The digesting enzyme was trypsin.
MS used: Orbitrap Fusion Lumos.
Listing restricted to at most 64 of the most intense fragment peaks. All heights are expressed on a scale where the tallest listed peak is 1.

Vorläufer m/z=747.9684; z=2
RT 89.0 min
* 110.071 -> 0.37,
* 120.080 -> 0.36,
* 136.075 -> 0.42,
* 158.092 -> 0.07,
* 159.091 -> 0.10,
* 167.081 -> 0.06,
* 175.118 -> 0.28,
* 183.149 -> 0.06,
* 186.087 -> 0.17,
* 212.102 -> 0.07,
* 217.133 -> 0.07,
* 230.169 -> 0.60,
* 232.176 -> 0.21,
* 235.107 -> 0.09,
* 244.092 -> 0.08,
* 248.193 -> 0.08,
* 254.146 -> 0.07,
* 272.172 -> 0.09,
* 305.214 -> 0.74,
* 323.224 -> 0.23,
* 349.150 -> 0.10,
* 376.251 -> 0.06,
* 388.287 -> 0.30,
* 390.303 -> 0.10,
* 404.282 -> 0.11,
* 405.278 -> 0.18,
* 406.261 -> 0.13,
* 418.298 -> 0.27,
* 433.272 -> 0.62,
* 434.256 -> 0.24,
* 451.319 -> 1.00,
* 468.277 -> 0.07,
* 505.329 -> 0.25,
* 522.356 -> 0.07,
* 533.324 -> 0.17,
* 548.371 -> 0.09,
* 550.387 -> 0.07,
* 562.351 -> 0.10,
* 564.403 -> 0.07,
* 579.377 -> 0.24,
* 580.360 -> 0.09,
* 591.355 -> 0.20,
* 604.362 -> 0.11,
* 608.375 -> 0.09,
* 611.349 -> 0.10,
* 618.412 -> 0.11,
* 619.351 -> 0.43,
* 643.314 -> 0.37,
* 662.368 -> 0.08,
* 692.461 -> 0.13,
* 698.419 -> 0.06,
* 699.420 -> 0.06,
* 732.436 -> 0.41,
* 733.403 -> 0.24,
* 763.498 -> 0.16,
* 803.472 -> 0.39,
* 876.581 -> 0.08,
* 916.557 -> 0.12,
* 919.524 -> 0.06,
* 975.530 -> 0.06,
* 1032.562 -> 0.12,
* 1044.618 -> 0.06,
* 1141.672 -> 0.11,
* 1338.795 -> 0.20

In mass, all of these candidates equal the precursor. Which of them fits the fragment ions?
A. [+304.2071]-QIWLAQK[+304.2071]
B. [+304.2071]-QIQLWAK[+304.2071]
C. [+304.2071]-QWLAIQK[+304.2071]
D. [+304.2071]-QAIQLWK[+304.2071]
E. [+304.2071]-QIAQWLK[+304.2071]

Candidate C.

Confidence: 99%
Fragment matches:
| m/z | ion |
|---|---|
| 451.319 | y_1 |
| 579.377 | y_2 |
| 692.461 | y_3 |
| 763.498 | y_4 |
| 876.581 | y_5 |
| 433.272 | b_1 |
| 619.351 | b_2 |
| 732.436 | b_3 |
| 803.472 | b_4 |
| 916.557 | b_5 |
| 1044.618 | b_6 |
| 562.351 | y_2-NH3 |
| 405.278 | a_1 |
| 591.355 | a_2 |
| 159.091 | Imm-W |
| 305.214 | whole tag |